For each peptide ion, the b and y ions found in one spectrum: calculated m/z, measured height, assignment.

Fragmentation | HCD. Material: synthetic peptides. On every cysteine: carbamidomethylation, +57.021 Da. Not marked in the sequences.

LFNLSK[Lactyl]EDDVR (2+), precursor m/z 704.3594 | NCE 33
175.119   35 (y1+)
261.160   28 (b2+)
274.187   44 (y2+)
375.203   20 (b3+)
389.214   8 (y3+)
417.204   2 (y6++)
504.241   8 (y4+)
574.283   3 (y9++)
633.284   14 (y5+)
647.817   3 (y10++)
833.400   26 (y6+)
920.432   100 (y7+)
1033.516   30 (y8+)
1147.559   58 (y9+)
1233.600   8 (b10+)
1294.627   7 (y10+)

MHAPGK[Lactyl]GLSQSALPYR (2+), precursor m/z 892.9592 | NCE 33
175.119   10 (y1+)
269.107   100 (b2+)
340.144   77 (b3+)
435.235   18 (y3+)
548.319   4 (y4+)
619.356   4 (y5+)
694.334   2 (b6+)
706.388   5 (y6+)
723.391   4 (y13++)
758.910   2 (y14++)
834.447   3 (y7+)
921.479   8 (y8+)
1034.563   3 (y9+)
1091.584   15 (y10+)
1348.722   4 (y12+)
1445.775   36 (y13+)
1516.812   8 (y14+)

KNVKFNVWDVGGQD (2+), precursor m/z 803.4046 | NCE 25
134.045   2 (y1+)
243.145   7 (b2+)
262.103   42 (y2+)
319.125   24 (y3+)
342.214   23 (b3+)
376.146   67 (y4+)
470.309   31 (b4+)
475.215   69 (y5+)
508.787   4 (b8++)
566.301   32 (b9++)
590.242   36 (y6+)
615.835   37 (b10++)
617.377   20 (b5+)
644.346   18 (b11++)
672.857   17 (b12++)
731.420   18 (b6+)
736.886   100 (b13++)
739.357   3 (y13++)
776.321   61 (y7+)
830.488   78 (b7+)
875.389   10 (y8+)
989.432   6 (y9+)
1016.568   47 (b8+)
1131.595   56 (b9+)
1136.501   7 (y10+)
1230.663   65 (b10+)
1264.596   9 (y11+)
1287.684   18 (b11+)
1344.706   17 (b12+)
1363.664   4 (y12+)
1477.707   4 (y13+)

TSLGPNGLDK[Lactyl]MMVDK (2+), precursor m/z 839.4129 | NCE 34
147.113   34 (y1+)
189.087   32 (b2+)
262.140   89 (y2+)
359.193   16 (b4+)
361.208   40 (y3+)
492.249   58 (y4+)
623.289   37 (y5+)
660.320   61 (y11++)
688.831   26 (y12++)
823.405   66 (y6+)
938.432   71 (y7+)
1051.516   31 (y8+)
1108.538   100 (y9+)
1222.581   34 (y10+)
1319.633   51 (y11+)
1376.655   51 (y12+)

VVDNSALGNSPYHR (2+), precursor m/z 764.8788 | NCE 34
175.119   37 (y1+)
199.144   16 (b2+)
312.178   9 (y2+)
314.171   10 (b3+)
428.214   3 (b4+)
472.241   3 (y8++)
475.241   3 (y3+)
507.759   1 (y9++)
515.246   4 (b5+)
572.294   27 (y4+)
586.283   4 (b6+)
608.297   2 (y11++)
659.326   21 (y5+)
665.810   3 (y12++)
715.345   4 (y13++)
773.369   18 (y6+)
830.390   100 (y7+)
943.474   63 (y8+)
1014.512   37 (y9+)
1101.544   26 (y10+)
1215.587   18 (y11+)
1217.580   1 (b12+)
1330.613   41 (y12+)
1354.639   3 (b13+)
1429.682   2 (y13+)

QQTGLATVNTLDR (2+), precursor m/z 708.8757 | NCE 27
175.119   6 (y1+)
257.124   14 (b2+)
290.146   4 (y2+)
358.172   3 (b3+)
403.230   3 (y3+)
504.278   5 (y4+)
528.278   3 (b5+)
580.817   2 (y11++)
618.321   22 (y5+)
700.362   100 (b7+)
717.389   18 (y6+)
818.437   45 (y7+)
889.474   68 (y8+)
1002.558   9 (y9+)
1059.579   19 (y10+)
1160.627   33 (y11+)

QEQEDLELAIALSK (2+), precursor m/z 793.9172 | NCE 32
147.113   19 (y1+)
234.145   67 (y2+)
258.108   61 (b2+)
347.229   44 (y3+)
386.167   13 (b3+)
418.266   100 (y4+)
515.210   6 (b4+)
531.350   43 (y5+)
602.387   51 (y6+)
715.471   59 (y7+)
844.514   76 (y8+)
872.363   6 (b7+)
957.598   51 (y9+)
985.447   2 (b8+)
1056.484   7 (b9+)
1072.625   59 (y10+)
1201.667   42 (y11+)
1329.726   26 (y12+)

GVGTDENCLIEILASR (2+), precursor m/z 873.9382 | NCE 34
157.097   9 (b2+)
175.119   21 (y1+)
214.119   10 (b3+)
262.151   28 (y2+)
315.166   3 (b4+)
333.188   57 (y3+)
430.193   6 (b5+)
446.272   64 (y4+)
559.236   4 (b6+)
559.356   47 (y5+)
673.279   14 (b7+)
688.399   89 (y6+)
801.483   77 (y7+)
833.309   5 (b8+)
914.567   59 (y8+)
1074.598   100 (y9+)

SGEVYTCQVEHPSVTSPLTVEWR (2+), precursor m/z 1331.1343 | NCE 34
145.061   5 (b2+)
175.119   25 (y1+)
274.103   20 (b3+)
361.198   26 (y2+)
373.172   9 (b4+)
589.309   7 (y4+)
690.357   7 (y5+)
754.896   8 (y13++)
900.494   24 (y7+)
1024.440   7 (b9+)
1063.520   13 (y18++)
1088.573   8 (y9+)
1274.674   9 (y11+)
1290.542   21 (b11+)
1371.727   100 (y12+)
1508.786   22 (y13+)
1637.828   16 (y14+)

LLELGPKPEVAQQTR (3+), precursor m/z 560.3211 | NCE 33
175.119   21 (y1+)
227.175   36 (b2+)
356.218   11 (b3+)
404.225   5 (y3+)
416.220   100 (y7++)
464.746   4 (y8++)
528.793   3 (y9++)
532.284   8 (y4+)
577.320   3 (y10++)
603.321   16 (y5+)
605.831   18 (y11++)
662.373   21 (y12++)
702.389   9 (y6+)
702.398   9 (b13++)
726.894   35 (y13++)
783.436   15 (y14++)
831.432   5 (y7+)
928.485   66 (y8+)
1153.632   3 (y10+)
1210.654   5 (y11+)

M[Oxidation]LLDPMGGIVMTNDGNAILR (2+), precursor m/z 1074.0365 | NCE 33
175.119   18 (y1+)
261.127   58 (b2+)
288.203   10 (y2+)
374.211   51 (b3+)
401.287   6 (y3+)
472.324   5 (y4+)
489.238   30 (b4+)
586.291   4 (b5+)
586.367   2 (y5+)
643.389   70 (y6+)
717.331   3 (b6+)
758.416   9 (y7+)
774.352   3 (b7+)
829.921   11 (y16++)
831.374   5 (b8+)
872.458   17 (y8+)
944.458   6 (b9+)
973.506   38 (y9+)
1043.526   3 (b10+)
1104.547   64 (y10+)
1203.615   77 (y11+)
1316.699   16 (y12+)
1373.721   26 (y13+)
1430.742   60 (y14+)
1561.782   13 (y15+)
1658.835   100 (y16+)
1773.862   19 (y17+)
1886.946   3 (y18+)

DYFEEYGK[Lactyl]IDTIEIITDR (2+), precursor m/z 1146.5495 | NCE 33
175.119   76 (y1+)
279.098   60 (b2+)
391.194   58 (y3+)
426.166   27 (b3+)
504.278   46 (y4+)
555.209   16 (b4+)
617.362   34 (y5+)
684.251   25 (b5+)
746.404   27 (y6+)
847.314   18 (b6+)
859.488   18 (y7+)
960.536   48 (y8+)
1075.563   86 (y9+)
1188.647   86 (y10+)
1388.763   23 (y11+)
1445.785   100 (y12+)
1608.848   50 (y13+)